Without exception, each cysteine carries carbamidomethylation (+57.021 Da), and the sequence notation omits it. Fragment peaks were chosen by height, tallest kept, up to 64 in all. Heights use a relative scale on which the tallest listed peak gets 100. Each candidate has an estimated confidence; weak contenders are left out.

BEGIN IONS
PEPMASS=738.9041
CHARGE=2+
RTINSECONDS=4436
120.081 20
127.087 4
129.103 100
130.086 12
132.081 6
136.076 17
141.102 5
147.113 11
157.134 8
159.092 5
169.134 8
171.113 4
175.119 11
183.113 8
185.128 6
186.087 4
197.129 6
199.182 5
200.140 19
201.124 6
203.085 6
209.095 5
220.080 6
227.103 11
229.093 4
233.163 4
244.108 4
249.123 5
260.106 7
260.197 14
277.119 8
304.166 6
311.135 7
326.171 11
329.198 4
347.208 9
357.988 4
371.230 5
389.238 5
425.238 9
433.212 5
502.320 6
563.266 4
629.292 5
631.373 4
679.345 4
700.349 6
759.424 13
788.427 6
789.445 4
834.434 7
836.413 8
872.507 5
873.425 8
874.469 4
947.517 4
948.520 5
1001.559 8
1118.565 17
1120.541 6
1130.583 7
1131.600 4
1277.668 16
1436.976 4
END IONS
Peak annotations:
mz,ion
147.113,y(1)
260.197,y(2)
389.238,y(3)
502.320,y(4)
631.373,y(5)
759.424,y(7)
872.507,y(8)
1001.559,y(9)
1130.583,y(10)
1277.668,y(11)
200.140,b(2)
347.208,b(3)
129.103,y(1)-18
130.086,y(1)-17
371.230,y(3)-18
183.113,b(2)-17
329.198,b(3)-18
120.081,imm. F
Peptide: AKFEEIGAEIELK
Estimated confidence: very strong
Other contenders: -
Chemical formula: C67H109N15O22
Mass error: +4.4 ppm

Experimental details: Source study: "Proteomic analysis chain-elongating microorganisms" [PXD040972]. Conditions of this sample: organism: Clostridium kluyveri-dominated enrichment culture; material: cell pellet; medium: mineral medium. Digestion protease: trypsin. For these measurements the instrument was Q Exactive and fragmentation was done by HCD.